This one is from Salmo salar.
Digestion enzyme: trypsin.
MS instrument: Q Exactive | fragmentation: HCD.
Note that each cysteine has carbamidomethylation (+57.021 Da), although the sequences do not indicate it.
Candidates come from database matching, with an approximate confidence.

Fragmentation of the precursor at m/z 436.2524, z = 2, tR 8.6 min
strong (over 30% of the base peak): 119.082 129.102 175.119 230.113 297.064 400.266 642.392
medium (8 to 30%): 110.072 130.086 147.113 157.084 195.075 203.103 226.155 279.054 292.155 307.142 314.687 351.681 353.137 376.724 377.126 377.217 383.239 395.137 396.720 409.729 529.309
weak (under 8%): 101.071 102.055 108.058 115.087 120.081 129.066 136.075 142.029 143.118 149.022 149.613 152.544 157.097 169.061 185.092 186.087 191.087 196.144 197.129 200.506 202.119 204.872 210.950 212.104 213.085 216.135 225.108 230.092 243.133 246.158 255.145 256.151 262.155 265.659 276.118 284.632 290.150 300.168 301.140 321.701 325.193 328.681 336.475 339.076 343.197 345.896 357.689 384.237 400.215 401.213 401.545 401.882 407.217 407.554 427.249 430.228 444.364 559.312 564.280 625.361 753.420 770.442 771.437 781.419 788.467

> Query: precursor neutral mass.
The value is 870.490 Da, the product of (m/z − 1.00728) and 2.

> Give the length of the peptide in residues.
7 residues long.

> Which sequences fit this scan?
TQLEPKR - 98%

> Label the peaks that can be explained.
101.071 is Q immonium; 102.055 is E immonium; 175.119 is y1; 202.119 is a2; 212.104 is b2-H2O; 213.085 is b2-NH3; 230.113 is b2; 256.151 is y4-H2O++; 321.701 is y5++; 343.197 is b3; 376.724 is y6-H2O++; 377.217 is y6-NH3++; 383.239 is y3-NH3; 400.266 is y3; 427.249 is parent-H2O++; 529.309 is y4; 625.361 is y5-NH3; 642.392 is y5; 753.420 is y6-NH3

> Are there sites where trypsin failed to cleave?
1 altogether: after K6.

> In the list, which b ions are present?
b2 and b3.

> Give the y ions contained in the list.
y1, y3, y4 and y5.

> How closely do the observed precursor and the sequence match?
Since the calculated m/z is 436.2534, the error works out to -2.4 ppm.